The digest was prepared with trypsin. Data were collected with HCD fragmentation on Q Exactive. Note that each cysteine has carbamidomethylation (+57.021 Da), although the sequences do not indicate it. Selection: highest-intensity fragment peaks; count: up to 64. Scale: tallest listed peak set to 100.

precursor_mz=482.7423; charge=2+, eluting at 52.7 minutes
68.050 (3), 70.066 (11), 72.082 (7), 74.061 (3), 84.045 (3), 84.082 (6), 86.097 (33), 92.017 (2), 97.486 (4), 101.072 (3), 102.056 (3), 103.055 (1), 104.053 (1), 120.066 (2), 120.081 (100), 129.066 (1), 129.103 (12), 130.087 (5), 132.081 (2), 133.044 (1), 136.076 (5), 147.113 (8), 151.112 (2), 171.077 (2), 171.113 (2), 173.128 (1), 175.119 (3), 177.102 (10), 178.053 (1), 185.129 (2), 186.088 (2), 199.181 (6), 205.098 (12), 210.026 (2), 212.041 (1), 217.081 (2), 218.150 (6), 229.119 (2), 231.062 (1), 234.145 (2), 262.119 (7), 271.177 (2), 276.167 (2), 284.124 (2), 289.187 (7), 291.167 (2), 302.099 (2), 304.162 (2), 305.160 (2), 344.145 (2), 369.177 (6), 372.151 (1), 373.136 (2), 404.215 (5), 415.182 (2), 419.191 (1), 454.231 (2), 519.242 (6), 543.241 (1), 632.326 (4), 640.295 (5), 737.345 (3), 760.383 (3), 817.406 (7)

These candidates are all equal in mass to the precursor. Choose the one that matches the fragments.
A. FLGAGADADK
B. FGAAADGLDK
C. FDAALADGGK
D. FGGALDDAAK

Choice D (FGGALDDAAK).

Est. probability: 0.99
Explained peaks:
F immonium 120.081
L/I immonium 86.097
y1-H2O 129.103
b2 205.098
a2 177.102
y1 147.113
y3 289.187
b3 262.119
y9 817.406
K-NH3 immonium 84.082
y2 218.150
y5 519.242
y1-NH3 130.087
y4 404.215
y6 632.326
int. GA-CO 101.072
y8 760.383
int. LDD 344.145
int. LD 229.119
int. ALDD 415.182
int. DDAA 373.136
int. DDA 302.099
int. GGA 186.088
int. AL 185.129
y3-H2O 271.177
int. DD 231.062
int. GA 129.066